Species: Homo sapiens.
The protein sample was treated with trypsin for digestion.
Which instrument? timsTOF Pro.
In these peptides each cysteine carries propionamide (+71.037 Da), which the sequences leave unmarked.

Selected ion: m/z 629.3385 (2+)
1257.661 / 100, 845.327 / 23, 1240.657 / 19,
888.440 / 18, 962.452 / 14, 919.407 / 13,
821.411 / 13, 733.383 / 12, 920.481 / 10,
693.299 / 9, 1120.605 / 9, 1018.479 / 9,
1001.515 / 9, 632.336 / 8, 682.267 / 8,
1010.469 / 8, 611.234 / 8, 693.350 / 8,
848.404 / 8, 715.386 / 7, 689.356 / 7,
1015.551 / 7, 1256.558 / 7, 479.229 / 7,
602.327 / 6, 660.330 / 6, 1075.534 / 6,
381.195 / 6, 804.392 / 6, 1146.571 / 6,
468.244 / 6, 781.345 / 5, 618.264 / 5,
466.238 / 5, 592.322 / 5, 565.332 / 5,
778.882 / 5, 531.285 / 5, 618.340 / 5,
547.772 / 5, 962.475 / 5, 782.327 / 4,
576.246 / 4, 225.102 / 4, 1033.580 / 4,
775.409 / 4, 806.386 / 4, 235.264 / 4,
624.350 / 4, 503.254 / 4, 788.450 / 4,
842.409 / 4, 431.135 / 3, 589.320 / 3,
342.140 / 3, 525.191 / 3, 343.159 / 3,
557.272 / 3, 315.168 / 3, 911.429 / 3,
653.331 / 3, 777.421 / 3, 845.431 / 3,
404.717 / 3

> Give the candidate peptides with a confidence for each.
{"HSLVQTLSGGMK": "99%"}

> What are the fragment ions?
y(5) (479.229), y(6) (592.322), y(7) (693.350), y(8) (821.411), y(9) (920.481), y(10) (1033.580), y(11) (1120.605), b(2) (225.102), y(8)-NH3 (804.392), y(10)-H2O (1015.551), b(11)-NH3++ (547.772), precursor (1257.661)

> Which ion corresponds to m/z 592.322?
Ion: y(6). m/z: 592.322. Corresponds to the last 6 residues (LSGGMK), charge 1+.

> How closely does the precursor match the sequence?
Theoretical m/z = 629.3346, thus error = +6.1 ppm.

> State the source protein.
ATP-binding cassette sub-family A member 2 (ABCA2, Q9BZC7), residues 1117 to 1128.